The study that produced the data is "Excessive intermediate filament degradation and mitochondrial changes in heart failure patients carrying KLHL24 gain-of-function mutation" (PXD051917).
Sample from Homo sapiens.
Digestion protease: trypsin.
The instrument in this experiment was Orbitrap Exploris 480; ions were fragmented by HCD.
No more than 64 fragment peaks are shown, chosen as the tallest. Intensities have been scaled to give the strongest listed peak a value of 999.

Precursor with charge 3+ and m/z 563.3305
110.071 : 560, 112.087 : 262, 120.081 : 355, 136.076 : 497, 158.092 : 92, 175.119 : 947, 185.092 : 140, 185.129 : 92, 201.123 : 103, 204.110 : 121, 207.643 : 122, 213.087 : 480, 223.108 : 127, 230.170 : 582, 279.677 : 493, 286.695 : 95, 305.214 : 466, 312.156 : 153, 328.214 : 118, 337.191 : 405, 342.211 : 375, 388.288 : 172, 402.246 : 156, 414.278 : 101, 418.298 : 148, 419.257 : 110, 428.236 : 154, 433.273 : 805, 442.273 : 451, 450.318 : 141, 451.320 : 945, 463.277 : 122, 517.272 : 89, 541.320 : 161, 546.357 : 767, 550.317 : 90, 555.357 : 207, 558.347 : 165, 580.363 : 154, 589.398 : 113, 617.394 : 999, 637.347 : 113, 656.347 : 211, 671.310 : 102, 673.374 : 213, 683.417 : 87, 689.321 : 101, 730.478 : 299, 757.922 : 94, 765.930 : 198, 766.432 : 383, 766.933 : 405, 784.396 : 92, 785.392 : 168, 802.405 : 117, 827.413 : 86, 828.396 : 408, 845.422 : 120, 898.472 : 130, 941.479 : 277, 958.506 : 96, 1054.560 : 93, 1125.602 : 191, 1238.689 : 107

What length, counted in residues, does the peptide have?
It has 12 residues.

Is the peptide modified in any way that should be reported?
Yes, the peptide has a TMTpro tag on the N-terminus.

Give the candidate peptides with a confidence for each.
(+304.21)-QLAIIGDDINRR (secure, 99%)

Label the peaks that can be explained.
112.087 imm(R-NH3), 158.092 y1-NH3, 175.119 y1, 185.129 internal LA, 279.677 y4²⁺, 305.214 intact tag, 337.191 y5²⁺, 428.236 y3-NH3, 433.273 b1, 541.320 y4-NH3, 546.357 b2, 558.347 y4, 589.398 a3, 617.394 b3, 656.347 y5-NH3, 673.374 y5, 730.478 b4, 827.413 y7-H2O, 828.396 y7-NH3, 845.422 y7, 941.479 y8-NH3, 958.506 y8, 1054.560 y9-NH3, 1125.602 y10-NH3, 1238.689 y11-NH3

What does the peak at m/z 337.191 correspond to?
Assignment for m/z 337.191: y5²⁺, i.e. the last 5 residues (DINRR), charge 2+.

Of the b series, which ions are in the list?
b1, b2, b3 and b4.